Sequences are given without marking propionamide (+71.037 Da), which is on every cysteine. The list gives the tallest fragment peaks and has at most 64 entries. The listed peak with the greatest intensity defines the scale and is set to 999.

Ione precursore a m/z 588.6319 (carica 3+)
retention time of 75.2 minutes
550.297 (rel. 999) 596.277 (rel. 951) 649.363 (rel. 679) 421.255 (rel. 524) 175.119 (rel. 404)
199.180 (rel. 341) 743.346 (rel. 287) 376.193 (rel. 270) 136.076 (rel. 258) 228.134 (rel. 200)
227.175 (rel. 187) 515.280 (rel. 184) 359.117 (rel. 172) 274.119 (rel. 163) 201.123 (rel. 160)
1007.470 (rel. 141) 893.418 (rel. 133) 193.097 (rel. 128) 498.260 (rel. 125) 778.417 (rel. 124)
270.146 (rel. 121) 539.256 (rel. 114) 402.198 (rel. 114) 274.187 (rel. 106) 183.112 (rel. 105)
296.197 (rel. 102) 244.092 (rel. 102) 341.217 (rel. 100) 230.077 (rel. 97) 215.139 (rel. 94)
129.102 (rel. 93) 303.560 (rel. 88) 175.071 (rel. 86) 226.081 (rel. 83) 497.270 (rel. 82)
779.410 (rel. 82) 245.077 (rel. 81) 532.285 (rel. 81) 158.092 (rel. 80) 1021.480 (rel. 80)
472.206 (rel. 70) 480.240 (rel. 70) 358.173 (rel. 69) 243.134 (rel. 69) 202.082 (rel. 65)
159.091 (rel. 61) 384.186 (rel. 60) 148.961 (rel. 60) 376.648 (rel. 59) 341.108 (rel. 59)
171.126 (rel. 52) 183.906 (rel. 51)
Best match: SSLNLLENDEVEFVR
Reliability: 99%
Mods: none | Elemental formula: C76H122N20O28 | Calculated monoisotopic mass: 1762.8737 Da | Mass error: +0.1 ppm | Matched intensity: 59% | Backbone bonds with an ion: 10 of 14 | From protein: Uricase (UOX, A0A3Q1MG80) | Taxon: Bos taurus | Order not shown by the fragments: L3-N4, L6-E7, N8-D9
Annotated peaks:
550.297 (rel. 999)[y4] 596.277 (rel. 951)[unassigned] 649.363 (rel. 679)[y5] 421.255 (rel. 524)[y3] 175.119 (rel. 404)[y1]
199.180 (rel. 341)[unassigned] 743.346 (rel. 287)[unassigned] 376.193 (rel. 270)[unassigned] 136.076 (rel. 258)[unassigned] 228.134 (rel. 200)[internal LN]
227.175 (rel. 187)[unassigned] 515.280 (rel. 184)[b5] 359.117 (rel. 172)[internal END] 274.119 (rel. 163)[unassigned] 201.123 (rel. 160)[internal SL]
1007.470 (rel. 141)[y8] 893.418 (rel. 133)[unassigned] 193.097 (rel. 128)[unassigned] 498.260 (rel. 125)[b5-NH3] 778.417 (rel. 124)[y6]
270.146 (rel. 121)[b3-H2O] 539.256 (rel. 114)[unassigned] 402.198 (rel. 114)[b4] 274.187 (rel. 106)[y2] 183.112 (rel. 105)[internal SL-H2O]
296.197 (rel. 102)[unassigned] 244.092 (rel. 102)[internal EN] 341.217 (rel. 100)[internal LNL] 230.077 (rel. 97)[internal ND] 215.139 (rel. 94)[internal LE-CO]
129.102 (rel. 93)[unassigned] 303.560 (rel. 88)[unassigned] 175.071 (rel. 86)[b2] 226.081 (rel. 83)[internal EN-H2O] 497.270 (rel. 82)[b5-H2O]
779.410 (rel. 82)[unassigned] 245.077 (rel. 81)[internal DE] 532.285 (rel. 81)[y4-H2O] 158.092 (rel. 80)[y1-NH3] 1021.480 (rel. 80)[unassigned]
472.206 (rel. 70)[internal LEND] 480.240 (rel. 70)[unassigned] 358.173 (rel. 69)[unassigned] 243.134 (rel. 69)[internal LE] 202.082 (rel. 65)[internal ND-CO]
159.091 (rel. 61)[unassigned] 384.186 (rel. 60)[b4-H2O] 148.961 (rel. 60)[unassigned] 376.648 (rel. 59)[unassigned] 341.108 (rel. 59)[internal END-H2O]
171.126 (rel. 52)[unassigned] 183.906 (rel. 51)[unassigned]
Apparently also in the isolation window: LISWYDNEFGYSNR (3+), giving b2 = 227.175, y3 = 376.193, y4 = 539.256, y5 = 596.277, y6 = 743.346

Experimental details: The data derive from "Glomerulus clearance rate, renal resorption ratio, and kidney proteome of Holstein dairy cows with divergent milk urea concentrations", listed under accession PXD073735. Sample from Bos taurus. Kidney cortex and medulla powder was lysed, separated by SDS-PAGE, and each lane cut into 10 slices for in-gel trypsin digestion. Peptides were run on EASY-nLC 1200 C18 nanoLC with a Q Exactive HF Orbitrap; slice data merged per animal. The sample: strain: German Holstein; material: kidney cortex and medulla; medium: total mixed ration, 15% crude protein. Proteins were subjected to digestion with trypsin. The instrument used was Q Exactive HF.